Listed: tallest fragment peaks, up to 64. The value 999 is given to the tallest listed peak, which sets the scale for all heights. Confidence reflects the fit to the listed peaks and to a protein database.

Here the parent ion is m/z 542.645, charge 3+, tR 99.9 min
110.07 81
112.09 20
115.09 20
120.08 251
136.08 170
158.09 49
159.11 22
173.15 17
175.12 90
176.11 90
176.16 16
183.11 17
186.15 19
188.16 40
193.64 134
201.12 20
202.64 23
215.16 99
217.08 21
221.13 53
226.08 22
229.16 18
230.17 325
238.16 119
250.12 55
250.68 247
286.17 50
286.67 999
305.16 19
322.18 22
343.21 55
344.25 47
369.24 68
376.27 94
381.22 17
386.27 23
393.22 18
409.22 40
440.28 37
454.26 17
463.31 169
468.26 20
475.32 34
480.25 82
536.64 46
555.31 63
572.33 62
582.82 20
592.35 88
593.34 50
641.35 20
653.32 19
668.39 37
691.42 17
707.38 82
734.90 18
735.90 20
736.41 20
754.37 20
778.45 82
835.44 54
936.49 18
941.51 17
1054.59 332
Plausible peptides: {"(+229.16)-RADLYSVESK(+229.16)": "99%"}
PTMs: a TMT 6/10/11-plex tag on the N-terminus and a TMT 6/10/11-plex tag on K10 | Formula: C66[13C]8H122N16[15N]2O22 | Theoretical neutral mass: 1624.9190 Da | Protein: Omega-amidase NIT2 (Nit2, Q497B0) | Location: 265-274 | Neutral mass: 1624.913 Da | Residues whose order the peaks leave open: none
Marked peaks:
- 112.09: immonium R-NH3
- 136.08: immonium Y
- 193.64: b1 2+
- 217.08: ES internal
- 229.16: b2 2+
- 230.17: whole tag
- 286.67: b3 2+
- 343.21: b4 2+
- 376.27: y1
- 386.27: b1
- 440.28: b2-NH3
- 463.31: y2
- 468.26: b6 2+
- 536.64: precursor-H2O 3+
- 555.31: b3-NH3
- 572.33: b3
- 592.35: y3
- 668.39: b4-NH3
- 691.42: y4
- 778.45: y5
- 941.51: y6
- 1054.59: y7

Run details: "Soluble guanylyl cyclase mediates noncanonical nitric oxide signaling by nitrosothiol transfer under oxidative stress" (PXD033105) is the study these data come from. Species listed for the study: Mus musculus and Rattus norvegicus. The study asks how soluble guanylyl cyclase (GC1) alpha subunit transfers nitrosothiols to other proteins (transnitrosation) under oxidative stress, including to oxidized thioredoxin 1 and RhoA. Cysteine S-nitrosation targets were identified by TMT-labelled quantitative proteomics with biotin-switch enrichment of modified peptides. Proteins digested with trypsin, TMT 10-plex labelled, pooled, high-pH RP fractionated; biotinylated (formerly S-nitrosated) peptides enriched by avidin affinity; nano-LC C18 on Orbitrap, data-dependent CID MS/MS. Proteins were proteolysed with trypsin. The instrument in this experiment was Q Exactive HF.